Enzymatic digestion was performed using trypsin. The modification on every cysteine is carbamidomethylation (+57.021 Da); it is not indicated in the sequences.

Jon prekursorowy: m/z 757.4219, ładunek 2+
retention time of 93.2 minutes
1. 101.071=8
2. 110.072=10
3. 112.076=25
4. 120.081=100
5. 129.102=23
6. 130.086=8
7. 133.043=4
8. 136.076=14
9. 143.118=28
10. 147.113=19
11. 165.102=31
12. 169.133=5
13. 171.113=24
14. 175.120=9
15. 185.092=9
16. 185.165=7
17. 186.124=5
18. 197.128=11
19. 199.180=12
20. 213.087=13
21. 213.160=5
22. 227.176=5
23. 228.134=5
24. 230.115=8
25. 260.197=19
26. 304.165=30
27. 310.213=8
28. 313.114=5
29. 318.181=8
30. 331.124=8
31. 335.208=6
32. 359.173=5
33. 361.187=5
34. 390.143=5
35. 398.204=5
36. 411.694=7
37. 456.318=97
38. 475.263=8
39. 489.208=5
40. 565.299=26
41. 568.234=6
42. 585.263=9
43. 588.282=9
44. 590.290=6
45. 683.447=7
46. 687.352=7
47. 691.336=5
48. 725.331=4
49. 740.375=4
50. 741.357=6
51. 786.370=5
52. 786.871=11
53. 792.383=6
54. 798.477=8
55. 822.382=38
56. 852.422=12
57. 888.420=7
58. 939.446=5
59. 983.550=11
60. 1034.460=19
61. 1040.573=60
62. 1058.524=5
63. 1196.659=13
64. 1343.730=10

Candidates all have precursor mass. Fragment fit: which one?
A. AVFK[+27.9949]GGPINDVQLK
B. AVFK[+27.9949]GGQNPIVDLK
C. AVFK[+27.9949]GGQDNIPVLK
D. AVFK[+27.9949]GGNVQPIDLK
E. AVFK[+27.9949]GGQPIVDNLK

AVFK[+27.9949]GGQDNIPVLK, option C. b and y ions matched in the spectrum: 8 for A, 9 for B, 12 for C, 8 for D and 9 for E.

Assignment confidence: 0.90
Fragment assignments: {"y1 +K": 147.113, "y2 +L": 260.197, "y4 +PV": 456.318, "y6 +NI": 683.447, "y7 +D": 798.477, "y9 +GQ": 983.550, "y10 +G": 1040.573, "y11 +K[+27.9949]": 1196.659, "y12 +F": 1343.730, "b2 +AV": 171.113, "b3 +F": 318.181, "b10": 1058.524, "y1-H2O": 129.102, "y1-NH3": 130.086, "a2": 143.118, "internal PV-CO": 169.133, "internal VL-CO": 185.165, "internal PV": 197.128, "internal VL": 213.160, "internal NI": 228.134, "internal FK[+27.9949]": 304.165, "internal IPV": 310.213, "internal FK[+27.9949]G": 361.187, "imm Q": 101.071, "imm F": 120.081}